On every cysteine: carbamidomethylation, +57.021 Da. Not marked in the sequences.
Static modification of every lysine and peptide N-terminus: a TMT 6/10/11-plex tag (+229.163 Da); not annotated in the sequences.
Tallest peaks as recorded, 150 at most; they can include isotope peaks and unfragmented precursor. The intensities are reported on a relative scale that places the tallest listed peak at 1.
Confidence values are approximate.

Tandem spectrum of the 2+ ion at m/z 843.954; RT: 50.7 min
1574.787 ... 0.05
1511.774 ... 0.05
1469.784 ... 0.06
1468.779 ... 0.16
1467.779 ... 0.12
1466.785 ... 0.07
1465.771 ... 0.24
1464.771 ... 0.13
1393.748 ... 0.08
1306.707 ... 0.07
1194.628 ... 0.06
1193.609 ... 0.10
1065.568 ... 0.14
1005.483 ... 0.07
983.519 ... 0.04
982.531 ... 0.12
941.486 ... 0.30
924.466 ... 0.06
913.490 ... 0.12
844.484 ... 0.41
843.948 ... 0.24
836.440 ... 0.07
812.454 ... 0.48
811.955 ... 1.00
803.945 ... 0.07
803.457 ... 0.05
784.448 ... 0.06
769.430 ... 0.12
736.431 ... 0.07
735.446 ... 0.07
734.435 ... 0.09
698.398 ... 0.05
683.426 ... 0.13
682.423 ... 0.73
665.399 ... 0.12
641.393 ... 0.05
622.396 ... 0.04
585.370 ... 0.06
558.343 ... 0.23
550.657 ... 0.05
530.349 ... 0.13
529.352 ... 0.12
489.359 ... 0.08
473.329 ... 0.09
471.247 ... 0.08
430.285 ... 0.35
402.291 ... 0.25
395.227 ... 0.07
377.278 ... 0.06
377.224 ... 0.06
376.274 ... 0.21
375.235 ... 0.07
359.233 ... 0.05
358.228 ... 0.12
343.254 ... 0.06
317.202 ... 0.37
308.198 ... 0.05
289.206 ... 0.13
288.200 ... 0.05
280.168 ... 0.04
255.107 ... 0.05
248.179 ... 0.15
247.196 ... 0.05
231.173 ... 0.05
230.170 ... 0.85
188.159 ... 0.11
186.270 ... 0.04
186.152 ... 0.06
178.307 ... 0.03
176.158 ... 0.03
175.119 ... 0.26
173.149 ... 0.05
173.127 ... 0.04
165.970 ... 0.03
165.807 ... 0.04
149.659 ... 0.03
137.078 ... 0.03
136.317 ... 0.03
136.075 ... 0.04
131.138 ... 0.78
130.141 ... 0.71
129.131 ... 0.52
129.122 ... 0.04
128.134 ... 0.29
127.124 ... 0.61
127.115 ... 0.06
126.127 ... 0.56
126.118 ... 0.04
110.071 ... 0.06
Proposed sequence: SIQM(ox)GNEPPISLR (confidence 0.99)
Mods: oxidation on M4; Molecular formula: C69[13C]4H124N19[15N]O23S; Calculated monoisotopic mass: 1685.8973 Da; Matched intensity: 69%; Backbone bonds with an ion: 9 of 12; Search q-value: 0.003; Taxon: Mus musculus; Cleavage: one end was not made by the enzyme; Order not shown by the fragments: G5-E7, P9-I10
Peak labels:
811.96  p-CH4SO++
230.17  tag ion
131.14  tag reporter
682.42  y6
130.14  tag reporter
127.12  tag reporter
126.13  tag reporter
129.13  tag reporter
812.45  p-CH4SO++ M+1
317.20  b1
430.29  b2
941.49  b7-CH4SO
128.13  tag reporter
175.12  y1
402.29  a2
843.95  p++
558.34  b3
1065.57  y10-CH4SO
530.35  a3
683.43  y6 M+1
289.21  a1
665.40  y6-NH3
982.53  y9
1306.71  y12-CH4SO
375.24  y3
395.23  internal PPIS
1005.48  b7
585.37  y5
288.20  y2
698.40  b5-CH4SO
231.17  tag ion M+1
308.20  internal PPI
126.12  tag reporter

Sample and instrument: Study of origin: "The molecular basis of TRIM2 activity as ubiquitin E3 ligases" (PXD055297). The study's record names Homo sapiens and Mus musculus. Experimental condition: method: TMT isobaric labelling, high pH reversed-phase fractionation, nanoLC-MS/MS DDA; fraction: fraction 11. Digestion enzyme: trypsin. Fragment ions were generated by HCD.